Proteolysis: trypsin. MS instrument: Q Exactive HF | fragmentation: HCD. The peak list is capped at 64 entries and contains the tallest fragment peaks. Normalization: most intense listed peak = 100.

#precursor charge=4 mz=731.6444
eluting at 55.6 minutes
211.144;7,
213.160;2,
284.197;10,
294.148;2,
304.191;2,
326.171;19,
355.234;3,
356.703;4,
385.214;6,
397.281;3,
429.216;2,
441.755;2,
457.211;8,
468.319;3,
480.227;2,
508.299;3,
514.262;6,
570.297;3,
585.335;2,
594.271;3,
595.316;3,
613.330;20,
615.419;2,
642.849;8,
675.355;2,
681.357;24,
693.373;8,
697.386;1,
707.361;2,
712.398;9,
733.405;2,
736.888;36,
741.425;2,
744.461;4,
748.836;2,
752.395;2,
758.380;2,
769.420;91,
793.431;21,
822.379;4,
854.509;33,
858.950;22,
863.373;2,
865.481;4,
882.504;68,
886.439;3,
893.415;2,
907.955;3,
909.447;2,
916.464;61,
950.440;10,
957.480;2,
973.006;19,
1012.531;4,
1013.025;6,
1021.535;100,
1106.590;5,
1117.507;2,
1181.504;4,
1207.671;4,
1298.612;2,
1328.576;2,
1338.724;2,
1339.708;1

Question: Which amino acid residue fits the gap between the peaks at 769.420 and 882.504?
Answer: The observed gap, 113.084, agrees with the residue mass of leucine or isoleucine (L/I), 113.084.

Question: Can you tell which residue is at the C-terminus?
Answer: R (arginine).

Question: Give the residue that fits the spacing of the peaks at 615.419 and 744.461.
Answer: The peaks are 129.042 apart, matching glutamate (E) with residue mass 129.043.

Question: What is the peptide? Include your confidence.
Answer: RVEEVVGIPIDMISTGPDRDETILLR
Assignment confidence: secure, 99%
Competing matches: n/a

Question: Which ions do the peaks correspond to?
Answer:
211.144 internal IP
326.171 internal PID
356.703 b(6)²⁺
441.755 b(8)²⁺
457.211 internal PIDM
508.299 y(8)²⁺
514.262 b(4)
570.297 internal PIDMI
585.335 a(5)
595.316 b(5)-H2O
613.330 b(5)
615.419 y(5)
642.849 y(11)²⁺
681.357 y(18)³⁺
693.373 y(12)²⁺
712.398 b(6)
736.888 y(13)²⁺
741.425 a(7)
744.461 y(6)
752.395 b(7)-NH3
769.420 b(7)
793.431 y(14)²⁺
854.509 a(8)
858.950 y(15)²⁺
865.481 b(8)-NH3
882.504 b(8)
907.955 y(16)-NH3²⁺
916.464 y(16)²⁺
973.006 y(17)²⁺
1012.531 y(18)-H2O²⁺
1013.025 y(18)-NH3²⁺
1021.535 y(18)²⁺
1106.590 y(20)²⁺
1207.671 b(11)